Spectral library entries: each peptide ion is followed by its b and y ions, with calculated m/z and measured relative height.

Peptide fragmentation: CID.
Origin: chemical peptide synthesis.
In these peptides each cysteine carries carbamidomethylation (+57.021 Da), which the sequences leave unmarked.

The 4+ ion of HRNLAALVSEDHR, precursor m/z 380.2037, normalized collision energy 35
143.07 [1.9] [y3 3+]
147.59 [4.7] [b2 2+]
156.59 [13.8] [y2 2+]
174.44 [0.5] [b4 3+]
175.12 [11.2] [y1]
186.09 [1.7] [y4 3+]
198.12 [1.1] [b5 3+]
204.61 [8.4] [b3 2+]
214.11 [22.8] [y3 2+]
215.10 [4.2] [y5 3+]
248.12 [0.6] [y6 3+]
259.49 [1.1] [b7 3+]
261.15 [17.0] [b4 2+]
278.63 [3.5] [y4 2+]
292.51 [0.9] [b8 3+]
294.17 [8.0] [b2]
296.67 [40.5] [b5 2+]
309.49 [3.8] [y8 3+]
312.18 [43.5] [y2]
321.52 [2.5] [b9 3+]
322.14 [42.8] [y5 2+]
332.19 [58.3] [b6 2+]
333.17 [10.0] [y9 3+]
364.54 [9.5] [b10 3+]
370.87 [34.9] [y10 3+]
371.68 [55.6] [y6 2+]
388.73 [100.0] [b7 2+]
408.21 [2.5] [b3]
427.20 [30.3] [y3]
428.22 [18.7] [y7 2+]
438.26 [76.8] [b8 2+]
448.57 [8.3] [b12 3+]
463.74 [24.8] [y8 2+]
481.78 [27.1] [b9 2+]
499.26 [7.0] [y9 2+]
521.29 [9.2] [b4]
546.30 [11.5] [b10 2+]
556.25 [21.2] [y4]
592.33 [4.6] [b5]
603.81 [13.6] [b11 2+]
612.82 [2.4] [y11 2+]
643.28 [30.2] [y5]
663.37 [16.5] [b6]
672.34 [0.1] [b12 2+]
742.35 [4.4] [y6]
776.45 [8.5] [b7]
855.43 [0.3] [y7]
875.52 [1.4] [b8]
926.47 [0.2] [y8]

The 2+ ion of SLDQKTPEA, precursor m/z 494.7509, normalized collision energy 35
201.12 [38.9] [b2]
219.10 [1.6] [y2]
273.15 [0.1] [y5 2+]
316.15 [59.1] [y3]
337.18 [0.9] [y6 2+]
385.71 [8.0] [b7 2+]
394.69 [41.2] [y7 2+]
417.20 [11.7] [y4]
444.21 [10.6] [b4]
450.23 [57.2] [b8 2+]
451.23 [23.6] [y8 2+]
545.29 [26.5] [y5]
572.30 [10.6] [b5]
673.35 [65.3] [y6]
770.40 [7.4] [b7]
788.38 [100.0] [y7]
899.45 [4.7] [b8]
901.46 [0.2] [y8]

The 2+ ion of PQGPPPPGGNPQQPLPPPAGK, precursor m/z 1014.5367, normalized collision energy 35
372.22 [6.6] [y4]
380.19 [1.8] [b4]
469.28 [16.8] [y5]
477.25 [2.9] [b5]
565.32 [0.8] [y11 2+]
566.33 [100.0] [y6]
574.30 [2.5] [b6]
622.34 [0.1] [y12 2+]
671.35 [1.2] [b7]
679.36 [2.1] [y14 2+]
679.41 [2.1] [y7]
728.37 [4.8] [b8]
776.42 [48.9] [y16 2+]
776.47 [48.9] [y8]
785.39 [5.4] [b9]
824.94 [40.8] [y17 2+]
873.47 [96.1] [y18 2+]
899.44 [29.7] [b10]
904.53 [4.9] [y9]
966.01 [4.6] [y20 2+]
1032.58 [0.6] [y10]
1124.55 [7.8] [b12]
1129.64 [38.5] [y11]
1243.68 [7.2] [y12]
1252.61 [26.9] [b13]
1300.70 [7.4] [y13]
1349.66 [1.9] [b14]
1357.72 [3.0] [y14]
1454.78 [10.9] [y15]
1462.74 [93.5] [b15]
1551.83 [16.6] [y16]
1559.80 [7.5] [b16]
1648.88 [14.7] [y17]
1656.85 [1.3] [b17]
1745.93 [2.3] [y18]
1753.90 [0.2] [b18]
1802.95 [2.6] [y19]
1824.94 [1.0] [b19]
1881.96 [0.5] [b20]
1931.01 [0.2] [y20]

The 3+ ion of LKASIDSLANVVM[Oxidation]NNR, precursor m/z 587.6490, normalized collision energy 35
175.12 [0.7] [y1]
202.11 [0.4] [y3 2+]
242.19 [3.0] [b2]
257.17 [0.2] [b5 2+]
275.62 [2.3] [y4 2+]
289.16 [2.4] [y2]
313.22 [1.3] [b3]
325.16 [17.0] [y5 2+]
358.20 [0.8] [b7 2+]
374.69 [3.8] [y6 2+]
400.26 [3.7] [b4]
403.20 [14.4] [y3]
414.74 [2.8] [b8 2+]
431.71 [10.7] [y7 2+]
450.26 [4.3] [b9 2+]
467.23 [7.7] [y8 2+]
507.28 [12.0] [b10 2+]
513.34 [5.3] [b5]
523.77 [1.4] [y9 2+]
550.24 [54.0] [y4]
556.82 [42.5] [b11 2+]
567.29 [4.3] [y10 2+]
606.35 [7.3] [b12 2+]
624.80 [3.0] [y11 2+]
628.37 [3.7] [b6]
649.31 [100.0] [y5]
679.87 [8.3] [b13 2+]
681.35 [2.0] [y12 2+]
715.40 [3.6] [b7]
724.86 [1.6] [y13 2+]
736.89 [1.2] [b14 2+]
748.38 [9.1] [y6]
760.38 [5.8] [y14 2+]
824.43 [0.6] [y15 2+]
828.48 [8.1] [b8]
862.42 [15.0] [y7]
899.52 [13.3] [b9]
933.46 [3.2] [y8]
1013.56 [7.6] [b10]
1046.54 [0.2] [y9]
1112.63 [6.5] [b11]
1211.70 [0.9] [b12]
1248.60 [0.1] [y11]

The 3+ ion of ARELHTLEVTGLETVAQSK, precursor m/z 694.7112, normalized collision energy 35
228.15 [0.6] [b2]
234.14 [11.0] [y2]
304.17 [7.8] [b5 2+]
317.18 [0.7] [y6 2+]
354.69 [12.5] [b6 2+]
357.19 [4.0] [b3]
362.20 [15.2] [y3]
411.24 [21.5] [b7 2+]
433.24 [44.6] [y4]
438.25 [5.3] [y8 2+]
466.76 [13.8] [y9 2+]
470.27 [6.6] [b4]
475.76 [95.6] [b8 2+]
517.28 [8.9] [y10 2+]
525.29 [80.3] [b9 2+]
532.31 [29.7] [y5]
566.81 [61.5] [y11 2+]
575.81 [81.7] [b10 2+]
604.33 [62.5] [b11 2+]
607.33 [21.4] [b5]
631.34 [5.2] [y12 2+]
633.36 [48.4] [y6]
660.87 [100.0] [b12 2+]
687.88 [2.0] [y13 2+]
708.38 [3.2] [b6]
725.39 [69.1] [b13 2+]
738.40 [3.4] [y14 2+]
762.40 [66.4] [y7]
775.91 [56.8] [b14 2+]
806.93 [1.4] [y15 2+]
821.46 [11.0] [b7]
825.45 [73.9] [b15 2+]
860.97 [81.2] [b16 2+]
863.47 [2.8] [y16 2+]
875.48 [33.4] [y8]
924.99 [81.8] [b17 2+]
927.99 [1.9] [y17 2+]
932.50 [97.9] [y9]
950.51 [10.2] [b8]
968.51 [17.6] [b18 2+]
1006.04 [0.2] [y18 2+]
1033.55 [72.7] [y10]
1049.57 [10.0] [b9]
1132.62 [20.5] [y11]
1150.62 [1.3] [b10]
1207.64 [2.8] [b11]
1261.66 [8.2] [y12]
1449.77 [0.9] [b13]
1475.80 [1.0] [y14]

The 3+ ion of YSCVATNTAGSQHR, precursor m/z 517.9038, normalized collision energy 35
175.12 [1.5] [y1]
251.10 [10.1] [b2]
264.14 [0.4] [y4 2+]
292.65 [1.5] [y5 2+]
312.18 [1.8] [y2]
328.17 [1.7] [y6 2+]
378.69 [1.6] [y7 2+]
411.13 [5.7] [b3]
435.71 [3.6] [y8 2+]
440.24 [5.5] [y3]
486.24 [9.2] [y9 2+]
510.20 [2.0] [b4]
521.75 [0.1] [y10 2+]
527.27 [2.2] [y4]
571.29 [27.3] [y11 2+]
581.24 [2.0] [b5]
584.29 [18.3] [y5]
651.30 [100.0] [y12 2+]
655.33 [6.8] [y6]
682.29 [1.0] [b6]
689.30 [1.1] [b13 2+]
694.82 [36.3] [y13 2+]
756.37 [1.8] [y7]
796.33 [0.6] [b7]
870.42 [1.1] [y8]
897.38 [0.6] [b8]
968.41 [0.1] [b9]
971.47 [0.5] [y9]
1025.44 [0.2] [b10]
1042.50 [0.6] [y10]
1112.47 [0.1] [b11]
1141.57 [0.1] [y11]

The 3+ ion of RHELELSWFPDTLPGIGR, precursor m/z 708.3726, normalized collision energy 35
212.11 [0.1] [b3 2+]
232.14 [2.8] [y2]
250.15 [2.1] [y5 2+]
294.17 [0.7] [b2]
333.17 [1.2] [b5 2+]
345.22 [0.5] [y3]
357.22 [0.6] [y7 2+]
389.71 [0.7] [b6 2+]
402.25 [2.1] [y4]
423.21 [0.9] [b3]
433.23 [2.3] [b7 2+]
463.26 [66.8] [y9 2+]
499.30 [55.9] [y5]
526.27 [23.8] [b8 2+]
536.79 [22.6] [y10 2+]
599.80 [59.2] [b9 2+]
612.38 [8.8] [y6]
629.83 [6.3] [y11 2+]
648.33 [6.3] [b10 2+]
665.34 [2.9] [b5]
673.35 [3.5] [y12 2+]
713.43 [5.0] [y7]
729.89 [1.8] [y13 2+]
778.42 [5.2] [b6]
812.91 [43.7] [b13 2+]
828.46 [6.7] [y8]
850.95 [0.9] [y15 2+]
861.44 [3.4] [b14 2+]
865.45 [8.1] [b7]
889.95 [2.2] [b15 2+]
915.48 [1.0] [y16 2+]
925.51 [100.0] [y9]
946.49 [17.6] [b16 2+]
975.00 [2.2] [b17 2+]
1051.53 [21.3] [b8]
1072.58 [9.5] [y10]
1198.60 [28.7] [b9]
1258.66 [0.9] [y11]
1345.69 [0.4] [y12]
1624.81 [0.9] [b13]